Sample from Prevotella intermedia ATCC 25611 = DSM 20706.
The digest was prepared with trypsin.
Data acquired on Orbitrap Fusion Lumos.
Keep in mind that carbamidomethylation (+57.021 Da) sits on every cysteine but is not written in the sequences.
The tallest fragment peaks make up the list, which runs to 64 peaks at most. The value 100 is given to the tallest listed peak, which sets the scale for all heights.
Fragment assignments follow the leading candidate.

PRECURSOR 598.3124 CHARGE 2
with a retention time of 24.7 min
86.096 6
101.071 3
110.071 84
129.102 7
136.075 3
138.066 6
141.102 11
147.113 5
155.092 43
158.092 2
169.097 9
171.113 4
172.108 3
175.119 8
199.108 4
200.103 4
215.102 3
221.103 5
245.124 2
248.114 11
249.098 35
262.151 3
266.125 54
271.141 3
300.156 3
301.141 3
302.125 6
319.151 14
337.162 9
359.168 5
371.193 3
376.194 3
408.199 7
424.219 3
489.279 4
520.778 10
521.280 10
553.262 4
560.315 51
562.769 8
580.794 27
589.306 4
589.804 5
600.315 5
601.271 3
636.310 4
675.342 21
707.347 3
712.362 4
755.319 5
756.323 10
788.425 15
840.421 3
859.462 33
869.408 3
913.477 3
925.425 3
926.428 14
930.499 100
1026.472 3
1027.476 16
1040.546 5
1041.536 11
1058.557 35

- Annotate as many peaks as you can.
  [(86.096, "Imm-L/I"), (101.071, "Imm-Q"), (110.071, "Imm-H"), (158.092, "y1-NH3"), (172.108, "int(QA-CO)"), (175.119, "y1"), (200.103, "int(QA)"), (245.124, "y2-NH3"), (248.114, "b2-H2O"), (249.098, "b2-NH3"), (262.151, "y2"), (266.125, "b2"), (271.141, "int(QAA)"), (300.156, "int(ALD)"), (319.151, "b3-H2O"), (337.162, "b3"), (359.168, "y3-NH3"), (371.193, "int(AALD)"), (376.194, "y3"), (408.199, "b4"), (489.279, "y4"), (520.778, "y10-H2O 2+"), (521.280, "b5"), (560.315, "y5"), (589.306, "prec-H2O 2+"), (589.804, "prec-NH3 2+"), (636.310, "b6"), (675.342, "y6"), (707.347, "b7"), (788.425, "y7"), (859.462, "y8"), (913.477, "y9-NH3"), (930.499, "y9"), (1040.546, "y10-H2O"), (1041.536, "y10-NH3"), (1058.557, "y10")]

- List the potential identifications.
  HQAALDALNSR
Match confidence: 99%

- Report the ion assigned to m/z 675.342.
  The peak at m/z 675.342 is the ion y6, which here means the last 6 residues (DALNSR), charge 1+.